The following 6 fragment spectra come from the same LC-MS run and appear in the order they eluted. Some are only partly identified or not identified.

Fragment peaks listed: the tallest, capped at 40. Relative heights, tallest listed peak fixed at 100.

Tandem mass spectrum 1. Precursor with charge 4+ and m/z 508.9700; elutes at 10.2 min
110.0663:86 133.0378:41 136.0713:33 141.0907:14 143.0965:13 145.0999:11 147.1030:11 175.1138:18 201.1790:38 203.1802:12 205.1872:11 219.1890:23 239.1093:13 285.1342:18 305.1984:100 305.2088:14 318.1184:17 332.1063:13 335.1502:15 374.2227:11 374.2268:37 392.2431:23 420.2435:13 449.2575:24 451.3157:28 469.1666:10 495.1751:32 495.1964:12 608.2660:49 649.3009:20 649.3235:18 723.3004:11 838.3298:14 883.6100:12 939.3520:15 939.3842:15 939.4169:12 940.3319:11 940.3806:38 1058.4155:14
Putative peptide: [iTRAQ8plex]-SGC[Carbamidomethyl]EAFHTDDLC[Carbamidomethyl]C[Carbamidomethyl]R with an M+1 precursor
Conf.: 0.99
Not ruled out: -
Peak labels: {"608.2660": "y4", "495.1751": "y3", "449.2575": "b2", "392.2431": "b1", "318.1184": "y2-NH3", "939.3520": "y7", "335.1502": "y2", "1058.4155": "y8-H2O", "838.3298": "y6", "332.1063": "internal TDD", "723.3004": "y5", "469.1666": "internal HTDD"}

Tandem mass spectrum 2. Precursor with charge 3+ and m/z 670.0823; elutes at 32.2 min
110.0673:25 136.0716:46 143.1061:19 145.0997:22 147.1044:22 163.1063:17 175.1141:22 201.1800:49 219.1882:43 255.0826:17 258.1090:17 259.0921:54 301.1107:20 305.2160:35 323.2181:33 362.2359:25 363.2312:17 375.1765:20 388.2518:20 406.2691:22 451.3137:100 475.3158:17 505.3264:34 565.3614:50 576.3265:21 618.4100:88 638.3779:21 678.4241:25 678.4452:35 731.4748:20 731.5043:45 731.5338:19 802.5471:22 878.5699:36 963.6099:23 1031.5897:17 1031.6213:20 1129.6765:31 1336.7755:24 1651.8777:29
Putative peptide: [iTRAQ8plex]-TVLIANN[Deamidated]VSLLNK[iTRAQ8plex]
Conf.: 0.50
Not ruled out: [iTRAQ8plex]-TVLIAN[Deamidated]NVSLLNK[iTRAQ8plex] (0.35); [iTRAQ8plex]-TVLIANNVSLLNK[iTRAQ8plex] with an M+1 precursor (0.05)
A deamidated peptide is hard to tell from a heavier isotope of the unmodified one.
Peak labels, assuming the first: {"451.3137": "y1", "618.4100": "b3", "565.3614": "y2", "731.5043": "b4", "878.5699": "y5", "678.4452": "y3", "505.3264": "b2", "802.5471": "b5", "1031.5897": "b7"}

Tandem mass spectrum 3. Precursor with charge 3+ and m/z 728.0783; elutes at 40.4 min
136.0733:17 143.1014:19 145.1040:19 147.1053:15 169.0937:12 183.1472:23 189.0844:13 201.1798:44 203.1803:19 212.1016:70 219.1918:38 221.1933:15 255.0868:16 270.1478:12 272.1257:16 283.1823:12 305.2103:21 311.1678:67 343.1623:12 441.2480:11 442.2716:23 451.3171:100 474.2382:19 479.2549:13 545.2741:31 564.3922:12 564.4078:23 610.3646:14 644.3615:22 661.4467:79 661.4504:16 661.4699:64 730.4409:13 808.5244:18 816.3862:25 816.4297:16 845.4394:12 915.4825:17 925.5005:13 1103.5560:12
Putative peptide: TSVPNVYAVGDVATFPLK[iTRAQ8plex]
Conf.: 0.85
Not ruled out: -
Mass error: +6.5 ppm
Peak labels: {"451.3171": "y1", "545.2741": "internal PNVYA", "564.4078": "y2", "305.2103": "cleaved tag", "474.2382": "internal PNVY", "808.5244": "y4", "136.0733": "imm(Y)", "272.1257": "internal VGD", "661.4504": "y3", "189.0844": "b2", "343.1623": "internal AVGD", "270.1478": "b3-H2O", "1103.5560": "b11"}

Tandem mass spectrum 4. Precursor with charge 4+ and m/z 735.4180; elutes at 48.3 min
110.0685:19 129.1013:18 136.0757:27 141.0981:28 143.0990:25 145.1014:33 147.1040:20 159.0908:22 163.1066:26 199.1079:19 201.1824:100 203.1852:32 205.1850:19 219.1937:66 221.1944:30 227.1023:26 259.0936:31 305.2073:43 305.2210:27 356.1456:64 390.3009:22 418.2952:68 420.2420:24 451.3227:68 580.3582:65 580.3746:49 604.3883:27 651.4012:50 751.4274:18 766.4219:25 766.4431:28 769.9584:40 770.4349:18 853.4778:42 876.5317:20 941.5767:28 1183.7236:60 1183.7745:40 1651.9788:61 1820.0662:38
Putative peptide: [iTRAQ8plex]-LWFK[iTRAQ8plex]PEELVSFTSN[Deamidated]AEK[iTRAQ8plex]
Conf.: 0.90
Not ruled out: [iTRAQ8plex]-LWFK[iTRAQ8plex]PEELVSFTSNAEK[iTRAQ8plex] with an M+1 precursor (0.10)
A deamidated peptide is hard to tell from a heavier isotope of the unmodified one.
Mass error: +5.9 ppm
Peak labels, assuming the first: {"418.2952": "b1", "451.3227": "y1", "580.3582": "y2", "356.1456": "internal PEE", "1651.9788": "b8", "1183.7236": "b4", "651.4012": "y3", "769.9584": "b7 2+", "1820.0662": "b10-H2O", "766.4219": "y4", "159.0908": "imm(W)", "390.3009": "a1"}

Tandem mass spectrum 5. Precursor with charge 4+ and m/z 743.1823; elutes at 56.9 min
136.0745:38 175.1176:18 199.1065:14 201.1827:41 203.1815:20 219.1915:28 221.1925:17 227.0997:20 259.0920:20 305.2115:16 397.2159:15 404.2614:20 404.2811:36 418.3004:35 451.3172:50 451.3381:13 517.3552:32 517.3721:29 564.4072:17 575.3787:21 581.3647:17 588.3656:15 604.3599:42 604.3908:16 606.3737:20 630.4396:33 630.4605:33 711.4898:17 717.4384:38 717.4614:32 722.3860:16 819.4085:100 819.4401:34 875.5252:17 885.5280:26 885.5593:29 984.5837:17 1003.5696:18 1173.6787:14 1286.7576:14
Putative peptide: [iTRAQ8plex]-LSTPTAQLGLPELQLGIIPGFGGTQR with an M+1 precursor
Conf.: 0.45
Not ruled out: [iTRAQ8plex]-LSTPTAQLGLPELQLGLIPGFGGTQR with an M+1 precursor (0.45)
The sequence fits with Ile and with Leu.
Peak labels, assuming the first: {"819.4085": "y8", "418.3004": "b1", "606.3737": "b3", "175.1176": "y1", "1003.5696": "b7", "875.5252": "b6", "305.2115": "cleaved tag", "588.3656": "b3-H2O", "1286.7576": "b10", "1173.6787": "b9"}

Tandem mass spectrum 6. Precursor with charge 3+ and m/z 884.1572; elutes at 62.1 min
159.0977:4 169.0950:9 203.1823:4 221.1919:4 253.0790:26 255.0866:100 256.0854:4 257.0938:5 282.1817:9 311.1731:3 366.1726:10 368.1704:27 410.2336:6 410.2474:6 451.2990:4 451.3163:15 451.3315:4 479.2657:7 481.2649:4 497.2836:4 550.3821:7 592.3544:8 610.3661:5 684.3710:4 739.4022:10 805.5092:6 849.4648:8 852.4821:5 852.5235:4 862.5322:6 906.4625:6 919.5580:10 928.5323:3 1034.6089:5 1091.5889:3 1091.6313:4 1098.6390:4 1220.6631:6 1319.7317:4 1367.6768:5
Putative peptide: [iTRAQ8plex]-AAEMAAGFTNVLAGLAVNDIIQR with an M+1 precursor
Conf.: 0.60
Not ruled out: [iTRAQ8plex]-MRRTVVAIEGGLYSNYTLFR (0.10)
More than one peptide fits the precursor and some of the fragments.
Peak labels, assuming the first: {"906.4625": "b7", "1367.6768": "b11", "1098.6390": "y10", "928.5323": "y8"}

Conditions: The sample was sourced from Arachis hypogaea. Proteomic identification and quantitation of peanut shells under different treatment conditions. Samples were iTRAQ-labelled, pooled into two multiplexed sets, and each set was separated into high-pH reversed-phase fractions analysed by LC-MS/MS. Recorded for this sample: run type: fraction series; material: shell; extract: high-pH reversed-phase peptide fraction; itraq channels: mixed treatment conditions. Protease: trypsin. Analysis was carried out on TripleTOF 5600.